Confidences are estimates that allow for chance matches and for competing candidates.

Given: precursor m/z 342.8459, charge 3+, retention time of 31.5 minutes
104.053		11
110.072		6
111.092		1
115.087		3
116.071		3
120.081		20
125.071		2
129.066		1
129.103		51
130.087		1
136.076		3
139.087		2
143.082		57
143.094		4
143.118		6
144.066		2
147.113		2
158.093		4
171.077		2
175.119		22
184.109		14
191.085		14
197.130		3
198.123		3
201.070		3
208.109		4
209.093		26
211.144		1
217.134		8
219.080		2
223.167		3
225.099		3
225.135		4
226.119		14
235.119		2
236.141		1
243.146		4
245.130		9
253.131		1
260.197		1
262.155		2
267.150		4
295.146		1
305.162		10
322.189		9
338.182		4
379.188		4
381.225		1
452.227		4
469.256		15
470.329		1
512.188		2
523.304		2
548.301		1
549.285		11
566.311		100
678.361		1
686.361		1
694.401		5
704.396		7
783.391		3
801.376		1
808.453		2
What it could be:
* AM[+15.9949]NKPFFR (confidence 85%)
* SMNKPFFR (confidence 5%)
PTMs: oxidation on M2; Calculated mass: 1025.5117 Da; Precursor mass error: +4.1 ppm; Matched intensity: 50%; Backbone bonds with an ion: 6 of 7; Measured neutral mass: 1025.516 Da; Residues whose order the peaks leave open: A1-M2
Peak identities under the best match:
| m/z | ion |
|---|---|
| 104.053 | Imm-M |
| 120.081 | Imm-F |
| 158.093 | y1-NH3 |
| 175.119 | y1 |
| 191.085 | a2 |
| 201.070 | b2-H2O |
| 217.134 | PF-CO internal |
| 219.080 | b2 |
| 243.146 | NK internal |
| 245.130 | PF internal |
| 267.150 | FF-CO internal |
| 295.146 | FF internal |
| 305.162 | y2-NH3 |
| 322.189 | y2 |
| 452.227 | y3-NH3 |
| 469.256 | y3 |
| 548.301 | y4-H2O |
| 549.285 | y4-NH3 |
| 566.311 | y4 |
| 694.401 | y5 |
| 808.453 | y6 |

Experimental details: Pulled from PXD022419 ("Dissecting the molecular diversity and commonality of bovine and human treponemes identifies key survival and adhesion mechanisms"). Recorded for this sample: material: cell pellet. Protease for the digest: trypsin. These spectra were measured on Q Exactive.